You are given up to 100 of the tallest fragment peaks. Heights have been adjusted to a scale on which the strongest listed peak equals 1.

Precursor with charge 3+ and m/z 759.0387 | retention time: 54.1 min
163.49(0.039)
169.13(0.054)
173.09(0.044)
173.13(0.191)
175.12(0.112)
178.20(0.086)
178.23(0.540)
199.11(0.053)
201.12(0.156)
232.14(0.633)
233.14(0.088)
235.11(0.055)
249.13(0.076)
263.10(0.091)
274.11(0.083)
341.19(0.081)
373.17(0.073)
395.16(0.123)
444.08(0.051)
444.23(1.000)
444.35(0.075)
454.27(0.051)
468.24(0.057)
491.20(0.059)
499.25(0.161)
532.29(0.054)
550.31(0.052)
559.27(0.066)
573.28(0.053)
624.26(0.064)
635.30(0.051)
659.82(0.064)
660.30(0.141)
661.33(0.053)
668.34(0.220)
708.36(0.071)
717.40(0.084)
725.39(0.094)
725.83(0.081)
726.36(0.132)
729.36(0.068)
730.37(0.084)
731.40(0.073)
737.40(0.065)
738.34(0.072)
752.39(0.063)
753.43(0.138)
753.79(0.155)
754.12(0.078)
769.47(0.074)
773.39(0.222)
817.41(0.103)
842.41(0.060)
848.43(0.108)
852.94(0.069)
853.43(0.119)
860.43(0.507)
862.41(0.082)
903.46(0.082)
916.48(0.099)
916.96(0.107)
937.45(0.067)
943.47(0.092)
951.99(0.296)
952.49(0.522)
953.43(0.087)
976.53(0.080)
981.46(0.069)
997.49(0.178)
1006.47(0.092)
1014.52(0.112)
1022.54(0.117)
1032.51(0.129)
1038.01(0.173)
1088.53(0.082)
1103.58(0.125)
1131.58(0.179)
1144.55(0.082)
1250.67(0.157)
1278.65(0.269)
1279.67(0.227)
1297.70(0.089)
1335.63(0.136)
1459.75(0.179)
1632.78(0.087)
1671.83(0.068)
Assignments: -
Assignment: unknown
Observed mass: 2274.094 Da

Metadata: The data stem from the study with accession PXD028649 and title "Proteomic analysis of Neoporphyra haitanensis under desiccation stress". The sample is from Pyropia haitanensis. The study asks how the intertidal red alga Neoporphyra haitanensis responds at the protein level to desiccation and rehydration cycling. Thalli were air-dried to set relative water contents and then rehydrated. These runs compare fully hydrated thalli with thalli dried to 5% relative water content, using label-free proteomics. Sample conditions: material: thalli; treatment: desiccation to 5% relative water content. Protease: trypsin. Setup: Orbitrap Fusion Lumos, HCD.